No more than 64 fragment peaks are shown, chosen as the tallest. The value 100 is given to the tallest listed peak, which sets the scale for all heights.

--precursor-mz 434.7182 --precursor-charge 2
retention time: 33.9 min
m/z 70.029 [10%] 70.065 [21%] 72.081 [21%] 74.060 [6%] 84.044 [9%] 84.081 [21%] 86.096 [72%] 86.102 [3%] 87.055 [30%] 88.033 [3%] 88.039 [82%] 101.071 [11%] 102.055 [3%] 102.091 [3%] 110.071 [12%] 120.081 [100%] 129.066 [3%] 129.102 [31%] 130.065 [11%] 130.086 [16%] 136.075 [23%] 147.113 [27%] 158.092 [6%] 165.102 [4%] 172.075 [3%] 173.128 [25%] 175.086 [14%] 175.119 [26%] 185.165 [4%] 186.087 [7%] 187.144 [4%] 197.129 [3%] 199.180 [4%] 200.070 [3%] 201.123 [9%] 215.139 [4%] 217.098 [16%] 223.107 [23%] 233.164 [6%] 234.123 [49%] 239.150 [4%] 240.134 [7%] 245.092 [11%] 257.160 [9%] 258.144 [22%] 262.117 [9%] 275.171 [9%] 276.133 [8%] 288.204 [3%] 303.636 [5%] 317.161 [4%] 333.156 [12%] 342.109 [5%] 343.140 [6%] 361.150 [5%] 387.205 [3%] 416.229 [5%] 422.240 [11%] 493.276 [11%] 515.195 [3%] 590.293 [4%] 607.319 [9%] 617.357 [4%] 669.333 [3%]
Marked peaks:
147.113  y1+
275.171  y2+
422.240  y3+
493.276  y4+
607.319  y5+
262.117  b2+
129.102  y1-H2O+
130.086  y1-NH3+
257.160  y2-H2O+
258.144  y2-NH3+
590.293  y5-NH3+
245.092  b2-NH3+
87.055  a1+
234.123  a2+
333.156  int FNA
84.044  Imm-Q-NH3
84.081  Imm-K-NH3
101.071  Imm-Q
120.081  Imm-F
Putative peptide: NFNAFQK
P(correct): 0.99
Molecular formula: C40H57N11O11; Error: -2.4 ppm; Share of listed intensity explained: 45%; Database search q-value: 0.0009; Measured neutral mass: 867.422 Da; Order not fixed by the main ion series: N1-F2

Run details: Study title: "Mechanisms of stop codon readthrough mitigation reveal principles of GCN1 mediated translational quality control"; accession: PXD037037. Species listed for the study: Caenorhabditis elegans and Homo sapiens. For digestion, trypsin was used. Measured on Q Exactive HF (HCD).